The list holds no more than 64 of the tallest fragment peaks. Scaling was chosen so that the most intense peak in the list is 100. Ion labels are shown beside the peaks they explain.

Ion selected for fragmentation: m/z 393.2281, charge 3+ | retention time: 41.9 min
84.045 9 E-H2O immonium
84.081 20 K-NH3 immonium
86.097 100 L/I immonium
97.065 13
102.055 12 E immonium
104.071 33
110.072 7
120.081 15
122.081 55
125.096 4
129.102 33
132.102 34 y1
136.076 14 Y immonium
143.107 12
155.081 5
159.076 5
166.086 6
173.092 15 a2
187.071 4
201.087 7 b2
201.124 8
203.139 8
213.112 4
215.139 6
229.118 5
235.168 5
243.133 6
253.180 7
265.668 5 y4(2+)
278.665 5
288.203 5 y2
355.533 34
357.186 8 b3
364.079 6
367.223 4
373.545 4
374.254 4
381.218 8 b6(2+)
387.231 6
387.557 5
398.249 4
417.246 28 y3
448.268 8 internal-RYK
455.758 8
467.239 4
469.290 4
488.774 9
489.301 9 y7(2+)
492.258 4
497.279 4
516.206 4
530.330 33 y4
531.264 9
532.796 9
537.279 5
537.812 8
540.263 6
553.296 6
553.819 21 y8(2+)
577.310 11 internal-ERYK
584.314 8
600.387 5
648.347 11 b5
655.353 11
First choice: AERYKLERL, 99%
Precursor mass error: +0.8 ppm
Cleavages seen: 7 of 8
Organism: Homo sapiens
Measured neutral mass: 1176.662 Da
Order not fixed by the main ion series: Y4-K5

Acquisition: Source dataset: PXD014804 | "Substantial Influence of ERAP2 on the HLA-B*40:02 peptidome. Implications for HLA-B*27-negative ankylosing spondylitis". The sample was prepared from Homo sapiens. Sample details: strain: HMy2.C1R transfected with HLA-B*40:02; material: B lymphoblastoid cells; extract: HLA class I-bound peptides (W6/32 immunoaffinity, acid elution). Protease treatment was omitted before the peptides were measured. Instrument: Q Exactive, HCD.